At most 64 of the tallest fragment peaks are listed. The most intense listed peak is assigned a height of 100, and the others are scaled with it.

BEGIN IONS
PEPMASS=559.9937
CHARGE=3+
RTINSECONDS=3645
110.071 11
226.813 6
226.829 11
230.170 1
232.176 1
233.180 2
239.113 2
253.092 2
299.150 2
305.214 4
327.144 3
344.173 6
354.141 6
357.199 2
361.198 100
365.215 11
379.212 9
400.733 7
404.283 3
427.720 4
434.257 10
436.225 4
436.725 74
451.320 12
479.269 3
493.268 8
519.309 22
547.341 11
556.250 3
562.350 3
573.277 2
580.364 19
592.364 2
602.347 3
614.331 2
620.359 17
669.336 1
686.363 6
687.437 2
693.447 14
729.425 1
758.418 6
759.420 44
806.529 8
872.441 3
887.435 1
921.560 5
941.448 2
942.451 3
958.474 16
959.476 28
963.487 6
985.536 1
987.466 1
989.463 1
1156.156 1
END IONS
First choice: (tmtpro)-VDTHDLLEK(tmtpro) (almost certain)
Modified residues: a TMTpro tag on the N-terminus and a TMTpro tag on K9
Monoisotopic mass: 1676.9594 Da
Mass error: -0.1 ppm
Explained intensity: 43%
Bond coverage: 8 of 8
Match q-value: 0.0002
Protein: Uncharacterized protein (Bd2680, Q6MJT8)
Protein positions: 1493-1501
Organism: Bdellovibrio bacteriovorus
Order taken from the database: none
Identified fragments: 110.071 -> Imm-H; 239.113 -> int. TH; 253.092 -> int. HD; 305.214 -> cleaved tag; 354.141 -> int. DTH; 379.212 -> b4^2+; 404.283 -> b1; 427.720 -> b5-18^2+; 436.725 -> b5^2+; 451.320 -> y1; 493.268 -> b6^2+; 519.309 -> b2; 562.350 -> y2-18; 580.364 -> y2; 592.364 -> a3; 602.347 -> b3-18; 614.331 -> b8^2+; 620.359 -> b3; 693.447 -> y3; 806.529 -> y4; 872.441 -> b5; 921.560 -> y5; 985.536 -> b6

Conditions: Source species: Bdellovibrio bacteriovorus HD100. Sample conditions: strain: HD100 and K-12 MG1655; material: cell pellet; genotype: wild type; medium: Ca/HEPES buffer. Peptides were generated by digestion with trypsin. Data acquired on Orbitrap Fusion Lumos.